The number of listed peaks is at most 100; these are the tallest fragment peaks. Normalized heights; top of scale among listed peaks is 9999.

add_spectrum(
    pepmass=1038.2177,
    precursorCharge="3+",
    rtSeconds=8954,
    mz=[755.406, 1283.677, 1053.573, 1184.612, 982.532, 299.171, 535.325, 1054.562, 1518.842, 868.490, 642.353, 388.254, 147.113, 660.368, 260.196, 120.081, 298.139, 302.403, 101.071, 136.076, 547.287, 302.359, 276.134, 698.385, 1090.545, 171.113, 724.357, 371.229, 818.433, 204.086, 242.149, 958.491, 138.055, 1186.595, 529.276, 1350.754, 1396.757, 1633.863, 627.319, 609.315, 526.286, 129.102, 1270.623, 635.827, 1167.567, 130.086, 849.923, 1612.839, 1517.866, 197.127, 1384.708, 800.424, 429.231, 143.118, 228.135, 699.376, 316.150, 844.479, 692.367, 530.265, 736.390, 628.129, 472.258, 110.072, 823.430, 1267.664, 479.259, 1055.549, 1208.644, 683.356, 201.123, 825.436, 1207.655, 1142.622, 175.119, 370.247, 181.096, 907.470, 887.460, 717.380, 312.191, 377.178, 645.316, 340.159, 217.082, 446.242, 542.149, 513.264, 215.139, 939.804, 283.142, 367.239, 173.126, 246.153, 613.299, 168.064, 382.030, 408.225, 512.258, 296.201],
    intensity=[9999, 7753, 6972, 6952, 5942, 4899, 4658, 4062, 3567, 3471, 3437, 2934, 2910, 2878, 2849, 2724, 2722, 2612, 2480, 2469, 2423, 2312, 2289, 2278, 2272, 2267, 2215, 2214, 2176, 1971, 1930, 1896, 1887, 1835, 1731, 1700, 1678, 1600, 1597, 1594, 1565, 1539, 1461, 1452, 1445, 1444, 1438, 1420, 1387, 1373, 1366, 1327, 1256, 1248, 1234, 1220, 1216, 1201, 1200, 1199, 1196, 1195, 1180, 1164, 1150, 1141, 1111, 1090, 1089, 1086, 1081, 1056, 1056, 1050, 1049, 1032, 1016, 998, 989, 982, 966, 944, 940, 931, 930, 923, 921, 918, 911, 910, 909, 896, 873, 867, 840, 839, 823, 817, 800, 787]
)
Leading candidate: GLQFTLGTSANPTIVDTIVMANLGYFQLK
Match probability: 0.99
Elemental formula: C142H226N34O42S | Theoretical neutral mass: 3111.6315 Da | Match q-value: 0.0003 | Protein's organism: Mus musculus | Order not fixed by the main ion series: G1-L2, G7-T8, S9-N11, P12-V15, D16-T17
Fragment matches:
- 147.113: y1
- 260.196: y2
- 388.254: y3
- 535.325: y4
- 698.385: y5
- 755.406: y6
- 868.490: y7
- 982.532: y8
- 1053.573: y9
- 1184.612: y10
- 1283.677: y11
- 1396.757: y12
- 1612.839: y14
- 171.113: b2
- 299.171: b3
- 446.242: b4
- 547.287: b5
- 660.368: b6
- 818.433: b8
- 1090.545: b11
- 129.102: y1-H2O
- 130.086: y1-NH3
- 370.247: y3-H2O
- 371.229: y3-NH3
- 529.276: b5-H2O
- 530.265: b5-NH3
- 699.376: b7-H2O
- 800.424: b8-H2O
- 887.460: b9-H2O
- 958.491: b10-H2O
- 1384.708: b14-NH3
- 143.118: a2
- 197.127: internal-TL-H2O
- 215.139: internal-TL
- 217.082: internal-DT
- 228.135: internal-NL
- 242.149: internal-LQ
- 276.134: internal-QF
- 283.142: internal-ANP
- 298.139: internal-VDT-H2O
- 312.191: internal-PTI
- 316.150: internal-VDT
- 377.178: internal-QFT
- 429.231: internal-TIVD
- 526.286: internal-PTIVD
- 101.071: imm Q
- 120.081: imm F
- 136.076: imm Y
- 1054.562: y9 isotope
- 1055.549: y9 2nd isotope

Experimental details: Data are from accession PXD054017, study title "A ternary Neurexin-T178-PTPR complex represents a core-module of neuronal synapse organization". Organisms in this study: Mus musculus and Rattus norvegicus. Sample details: material: brain membrane fraction; treatment: none (input membranes); method: Q Exactive HF-X, HCD top25. The proteins underwent trypsin digestion. Tandem mass spectra were obtained by HCD.